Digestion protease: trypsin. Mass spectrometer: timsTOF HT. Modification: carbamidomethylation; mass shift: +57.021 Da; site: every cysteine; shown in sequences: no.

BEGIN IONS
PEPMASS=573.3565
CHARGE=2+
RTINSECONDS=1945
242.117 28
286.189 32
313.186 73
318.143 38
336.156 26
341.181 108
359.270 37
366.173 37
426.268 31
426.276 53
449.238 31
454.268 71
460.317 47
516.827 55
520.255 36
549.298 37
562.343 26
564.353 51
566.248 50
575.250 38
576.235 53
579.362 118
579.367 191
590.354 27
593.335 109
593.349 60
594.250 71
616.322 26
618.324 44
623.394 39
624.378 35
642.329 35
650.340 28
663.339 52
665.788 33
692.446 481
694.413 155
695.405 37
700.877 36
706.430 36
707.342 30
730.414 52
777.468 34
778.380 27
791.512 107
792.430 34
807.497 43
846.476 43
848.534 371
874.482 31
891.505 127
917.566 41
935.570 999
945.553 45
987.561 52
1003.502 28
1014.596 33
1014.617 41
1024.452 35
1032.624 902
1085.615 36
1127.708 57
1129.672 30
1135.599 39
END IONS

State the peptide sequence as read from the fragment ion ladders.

The precursor sits at m/z 573.3565 with charge 2+, so the neutral mass is 1144.698 Da.

y fragments, read from the C-terminus, starting with one water and one proton (19.018):
y? 579.362: +560.344 = a gap, left open
y? 692.446: +113.084 = L/I
y? 791.512: +99.066 = V
y? 848.534: +57.022 = G
y? 935.570: +87.036 = S
y? 1032.624: +97.054 = P
Remaining mass between the last y ion and MH+: 113.08 = L/I

b-ion ladder, read starting at the N-terminus, from a single proton (1.007):
b? 454.268: +453.261 = a gap, left open
b? 730.414: +276.146 = a gap that may be L/I + Y (this step gives no order)
Difference between MH+ less water and the last b ion: 397.28 = a gap, left open

Across the two ladders, b 730.414 to the complement of y 579.362: 163.06 = Y

The steps fix LPSGVLY<397.28>, where a mass stands for residues that they leave open. Any L could be I.

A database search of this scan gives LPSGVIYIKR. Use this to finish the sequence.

The gap of 397.28 is IKR, calculated 397.280.
Calculated mass 1144.697 Da; observed 1144.698 Da.

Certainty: confident
Labelled peaks: 286.19 y2-NH3 | 341.18 int(PSGV) | 454.27 b5 | 562.34 y4-NH3 | 564.35 precursor-H2O++ | 579.36 y4 | 692.45 y5 | 730.41 b7 | 791.51 y6 | 848.53 y7 | 917.57 y8-H2O | 935.57 y8 | 1014.62 y9-H2O | 1032.62 y9